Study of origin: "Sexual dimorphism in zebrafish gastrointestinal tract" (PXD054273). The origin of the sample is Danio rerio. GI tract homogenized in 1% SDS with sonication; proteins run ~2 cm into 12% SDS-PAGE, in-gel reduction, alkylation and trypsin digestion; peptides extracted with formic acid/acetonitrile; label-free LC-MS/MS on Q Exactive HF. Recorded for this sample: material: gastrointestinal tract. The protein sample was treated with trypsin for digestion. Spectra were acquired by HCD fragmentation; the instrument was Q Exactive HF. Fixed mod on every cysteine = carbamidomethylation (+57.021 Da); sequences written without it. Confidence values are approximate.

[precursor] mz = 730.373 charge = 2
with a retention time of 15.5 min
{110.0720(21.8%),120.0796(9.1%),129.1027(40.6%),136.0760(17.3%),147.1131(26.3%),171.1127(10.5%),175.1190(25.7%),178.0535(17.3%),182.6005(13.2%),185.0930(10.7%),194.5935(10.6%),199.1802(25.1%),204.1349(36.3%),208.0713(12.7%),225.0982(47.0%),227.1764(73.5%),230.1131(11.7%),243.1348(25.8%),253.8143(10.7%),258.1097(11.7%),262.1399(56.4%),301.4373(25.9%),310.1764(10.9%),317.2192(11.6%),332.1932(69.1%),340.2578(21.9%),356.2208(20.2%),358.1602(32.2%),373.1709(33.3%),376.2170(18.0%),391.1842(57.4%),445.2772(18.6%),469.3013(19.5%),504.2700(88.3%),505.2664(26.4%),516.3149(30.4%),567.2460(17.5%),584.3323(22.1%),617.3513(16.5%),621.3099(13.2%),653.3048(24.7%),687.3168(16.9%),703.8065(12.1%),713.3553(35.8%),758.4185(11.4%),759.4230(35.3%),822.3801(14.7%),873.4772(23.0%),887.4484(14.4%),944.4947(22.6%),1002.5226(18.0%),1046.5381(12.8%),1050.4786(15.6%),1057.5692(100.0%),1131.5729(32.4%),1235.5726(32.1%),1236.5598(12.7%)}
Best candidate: LSQEENGSVAIGAGK 99%
Modifications: none; Elemental formula: C60H102N18O24; Bonds covered: 8 of 14; Protein match: pancreatic elastase II (ela2l, Q7SZ51); Residues: 90-104; Protein's organism: Danio rerio; Termini: one end was not made by the enzyme; Residues whose order the peaks leave open: L1-Q3, N6-V9, G12-A13
Fragment matches:
147.1131: y1
204.1349: y2
332.1932: y4
445.2772: y5
516.3149: y6
873.4772: y10
1002.5226: y11
1131.5729: y12
129.1027: y1-H2O
621.3099: y13-H2O²⁺